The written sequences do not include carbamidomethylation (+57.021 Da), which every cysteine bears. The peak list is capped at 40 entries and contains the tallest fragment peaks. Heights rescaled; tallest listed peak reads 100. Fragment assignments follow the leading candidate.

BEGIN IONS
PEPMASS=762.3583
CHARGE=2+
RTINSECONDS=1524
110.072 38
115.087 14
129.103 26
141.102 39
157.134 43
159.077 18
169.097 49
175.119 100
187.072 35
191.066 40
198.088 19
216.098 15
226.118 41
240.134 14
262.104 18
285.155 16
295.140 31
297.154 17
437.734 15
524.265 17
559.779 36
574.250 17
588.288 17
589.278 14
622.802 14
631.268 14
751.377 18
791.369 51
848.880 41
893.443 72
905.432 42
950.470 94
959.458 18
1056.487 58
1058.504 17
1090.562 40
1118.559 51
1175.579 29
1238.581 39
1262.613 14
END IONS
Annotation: 191.066: y2, 262.104: y3, 574.250: y7, 631.268: y8, 1238.581: y14, 187.072: b2, 751.377: b7, 893.443: b9, 950.470: b10, 524.265: b11(2+), 1118.559: b12, 559.779: b12(2+), 1175.579: b13, 588.288: b13(2+), 1262.613: b14, 622.802: b14-H2O(2+), 159.077: a2, 1090.562: a12, 141.102: int PA-CO, 169.097: int PA, 198.088: int AGS-H2O, 216.098: int AGS, 226.118: int AGP, 297.154: int AAGP
Possible identities:
  GEVPRPDAAGPAGSAGD (confidence 0.99)
Elemental formula: C62H98N20O25; Calculated mass: 1522.7012 Da; Mass error: +0.6 ppm; Cleavages seen: 10 of 16; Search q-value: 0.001; Measured neutral mass: 1522.702 Da; Specificity: one end was not made by the enzyme; Order not fixed by the main ion series: G1-E2, P4-D7, G16-D17

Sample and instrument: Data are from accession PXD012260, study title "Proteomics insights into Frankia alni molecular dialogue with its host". organism=Frankia alni ACN14a. Sample details: strain: ACN14a. The digesting enzyme was trypsin. MS instrument: Q Exactive.